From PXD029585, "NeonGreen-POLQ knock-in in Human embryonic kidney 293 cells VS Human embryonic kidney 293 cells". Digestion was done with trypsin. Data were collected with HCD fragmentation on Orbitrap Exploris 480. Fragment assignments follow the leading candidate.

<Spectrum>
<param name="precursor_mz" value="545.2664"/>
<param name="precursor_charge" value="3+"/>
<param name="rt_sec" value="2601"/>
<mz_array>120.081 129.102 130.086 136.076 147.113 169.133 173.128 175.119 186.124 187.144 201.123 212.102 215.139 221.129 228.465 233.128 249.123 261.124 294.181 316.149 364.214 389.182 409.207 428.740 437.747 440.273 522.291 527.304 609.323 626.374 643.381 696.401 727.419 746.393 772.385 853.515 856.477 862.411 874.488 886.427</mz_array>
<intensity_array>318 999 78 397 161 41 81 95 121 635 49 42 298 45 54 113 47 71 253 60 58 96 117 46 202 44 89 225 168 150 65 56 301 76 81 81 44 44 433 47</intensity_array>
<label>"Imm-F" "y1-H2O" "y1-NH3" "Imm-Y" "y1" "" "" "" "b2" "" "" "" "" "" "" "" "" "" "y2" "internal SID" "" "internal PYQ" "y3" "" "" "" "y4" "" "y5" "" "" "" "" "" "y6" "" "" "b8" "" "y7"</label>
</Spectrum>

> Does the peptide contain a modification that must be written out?
No.

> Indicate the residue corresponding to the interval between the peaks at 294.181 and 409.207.
A difference of 115.026 is observed; it matches aspartate (D), residue mass 115.027.

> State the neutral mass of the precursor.
Take the m/z, subtract 1.00728, multiply what remains by 3, and you get 1632.777 Da.

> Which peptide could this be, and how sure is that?
* GKPYQSSNYSIDFK	very strong

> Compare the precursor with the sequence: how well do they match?
A theoretical m/z of 545.2667 puts the error at -0.6 ppm.

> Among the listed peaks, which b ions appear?
b2 and b8.

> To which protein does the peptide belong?
Zinc finger protein 90 homolog (ZFP90, Q8TF47), residues 419 to 432.